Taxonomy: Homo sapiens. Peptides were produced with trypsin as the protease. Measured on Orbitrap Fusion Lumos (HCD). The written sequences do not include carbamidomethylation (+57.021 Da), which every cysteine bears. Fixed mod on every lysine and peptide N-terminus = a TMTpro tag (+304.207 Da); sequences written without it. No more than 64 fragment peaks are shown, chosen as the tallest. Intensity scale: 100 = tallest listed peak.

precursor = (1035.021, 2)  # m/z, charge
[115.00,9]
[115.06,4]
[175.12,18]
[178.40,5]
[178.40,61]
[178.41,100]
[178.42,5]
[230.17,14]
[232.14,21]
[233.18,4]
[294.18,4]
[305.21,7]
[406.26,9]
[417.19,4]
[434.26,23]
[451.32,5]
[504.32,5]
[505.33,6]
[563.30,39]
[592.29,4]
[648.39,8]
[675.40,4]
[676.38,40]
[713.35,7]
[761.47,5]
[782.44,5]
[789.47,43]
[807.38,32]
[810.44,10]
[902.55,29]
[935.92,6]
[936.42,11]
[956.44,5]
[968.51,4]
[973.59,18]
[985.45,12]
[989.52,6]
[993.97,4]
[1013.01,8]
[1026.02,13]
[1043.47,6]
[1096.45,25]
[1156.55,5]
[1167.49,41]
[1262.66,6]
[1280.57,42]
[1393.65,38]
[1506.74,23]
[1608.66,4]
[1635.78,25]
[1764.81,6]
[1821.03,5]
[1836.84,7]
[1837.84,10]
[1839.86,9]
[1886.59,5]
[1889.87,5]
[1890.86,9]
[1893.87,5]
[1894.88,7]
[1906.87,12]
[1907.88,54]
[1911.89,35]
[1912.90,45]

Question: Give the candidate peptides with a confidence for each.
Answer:
1. EEILLACEGGTGTCVR [almost certain]

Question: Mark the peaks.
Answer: 789.47: b4, 1280.57: y12, 1167.49: y11, 676.38: b3, 563.30: b2, 1393.65: y13, 807.38: y8, 902.55: b5, 1096.45: y10, 1635.78: y15, 1506.74: y14, 434.26: b1, 973.59: b6, 175.12: y1, 1026.02: precursor-H2O^2, 936.42: y9, 406.26: a1, 648.39: a3, 305.21: intact tag, 1262.66: b8, 761.47: a4, 592.29: y5, 417.19: y3-NH3

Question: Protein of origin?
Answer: Adipose-secreted signaling protein (ADISSP, Q9GZN8), residues 118 to 133.